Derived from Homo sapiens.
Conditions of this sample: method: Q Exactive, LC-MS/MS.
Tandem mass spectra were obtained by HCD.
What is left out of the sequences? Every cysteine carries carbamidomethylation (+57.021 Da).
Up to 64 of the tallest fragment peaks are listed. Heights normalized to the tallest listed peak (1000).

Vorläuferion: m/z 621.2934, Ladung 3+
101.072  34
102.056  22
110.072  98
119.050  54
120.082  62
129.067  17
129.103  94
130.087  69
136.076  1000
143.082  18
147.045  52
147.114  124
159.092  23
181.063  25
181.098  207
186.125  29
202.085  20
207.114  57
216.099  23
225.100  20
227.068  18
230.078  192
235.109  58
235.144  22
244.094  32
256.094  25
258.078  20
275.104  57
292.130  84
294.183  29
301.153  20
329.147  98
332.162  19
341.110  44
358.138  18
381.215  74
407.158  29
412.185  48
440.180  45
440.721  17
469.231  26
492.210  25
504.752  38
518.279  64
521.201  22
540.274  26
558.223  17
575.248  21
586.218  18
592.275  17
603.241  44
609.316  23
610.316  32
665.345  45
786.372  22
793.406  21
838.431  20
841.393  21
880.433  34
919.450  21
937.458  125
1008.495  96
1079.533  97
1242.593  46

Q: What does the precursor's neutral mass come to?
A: By the relation M = (m/z − 1.00728) × 3, M is 1860.858 Da.

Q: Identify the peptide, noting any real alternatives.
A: {"YQDNVYAAGSQFHSFK": "confident, 99%"}

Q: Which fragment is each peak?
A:
101.07	imm. Q
110.07	imm. H
120.08	imm. F
129.07	int(AG)
129.10	y1-H2O
130.09	y1-NH3
136.08	imm. Y
143.08	int(AA)
147.11	y1
202.09	int(DN-CO)
207.11	int(YA-CO)
216.10	int(SQ)
225.10	int(HS)
230.08	int(DN)
235.11	int(YA)
244.09	int(QD)
275.10	b2-NH3
292.13	b2
294.18	y2
329.15	int(DNV)
358.14	int(QDN)
381.22	y3
407.16	b3
440.72	y7²⁺
469.23	y8²⁺
492.21	int(DNVY)
504.75	y9²⁺
518.28	y4
521.20	b4
540.27	y10²⁺
603.24	b5-NH3
665.35	y5
793.41	y6
841.39	y15-NH3²⁺
880.43	y7
919.45	y8-H2O
937.46	y8
1008.50	y9
1079.53	y10
1242.59	y11

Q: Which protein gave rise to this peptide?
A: Alanine aminotransferase 1 (GPT, P24298), residues 275 to 290.